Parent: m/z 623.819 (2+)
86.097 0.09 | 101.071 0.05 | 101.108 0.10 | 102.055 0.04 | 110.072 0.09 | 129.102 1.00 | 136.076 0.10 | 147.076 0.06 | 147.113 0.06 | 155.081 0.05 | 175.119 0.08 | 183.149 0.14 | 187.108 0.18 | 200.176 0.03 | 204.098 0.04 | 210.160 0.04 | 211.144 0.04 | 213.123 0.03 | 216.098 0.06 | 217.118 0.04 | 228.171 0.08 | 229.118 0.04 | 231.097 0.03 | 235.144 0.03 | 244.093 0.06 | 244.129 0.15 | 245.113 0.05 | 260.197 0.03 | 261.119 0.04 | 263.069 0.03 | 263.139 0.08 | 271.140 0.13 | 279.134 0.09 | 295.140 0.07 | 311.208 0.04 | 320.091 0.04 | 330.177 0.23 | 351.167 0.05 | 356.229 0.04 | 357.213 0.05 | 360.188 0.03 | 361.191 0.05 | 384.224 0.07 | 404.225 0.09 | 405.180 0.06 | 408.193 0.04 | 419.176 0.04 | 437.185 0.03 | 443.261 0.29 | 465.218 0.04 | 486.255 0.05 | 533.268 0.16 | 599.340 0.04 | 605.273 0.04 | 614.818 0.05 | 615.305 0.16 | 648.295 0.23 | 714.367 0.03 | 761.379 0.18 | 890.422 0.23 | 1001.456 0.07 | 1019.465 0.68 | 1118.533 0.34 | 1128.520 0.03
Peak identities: y9 (1019.465) | y10 (1118.533) | y6 (648.295) | y8 (890.422) | y7 (761.379) | prec-NH3^2+ (615.305) | y5 (533.268) | a1 (101.108) | y4 (404.225) | immonium L/I (86.097) | y1 (175.119) | b2 (228.171) | y9-H2O (1001.456) | b3 (357.213) | b4 (486.255) | prec-H2O^2+ (614.818) | b2-NH3 (211.144) | b2-H2O (210.160) | immonium E (102.055) | internal-VE (229.118) | b5 (599.340) | a2 (200.176) | b6 (714.367)
Assignment: KVEEIDESAAR
Confidence: 99%
Molecular formula: C51H87N15O21
Calculated monoisotopic mass: 1245.6201 Da
Explained intensity: 43%
Cleavages seen: 8 of 10
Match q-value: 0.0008
Protein match: ATP synthase subunit delta, mitochondrial (F58F12.1, Q09544)
Protein positions: 114-124
Species: Caenorhabditis elegans
Measured neutral mass: 1245.623 Da
Residues whose order the peaks leave open: S8-A10

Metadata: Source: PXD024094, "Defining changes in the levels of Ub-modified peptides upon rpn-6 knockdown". The sample material stems from Caenorhabditis elegans. Conditions of this sample: material: whole worms; genotype: wild type; time: day 5 of adulthood; extract: diGly (K-ε-GG) peptide enrichment; treatment: vector RNAi (control). Proteolytic enzyme: trypsin. Mass spectrometer: Q Exactive HF. Fragmentation method: HCD.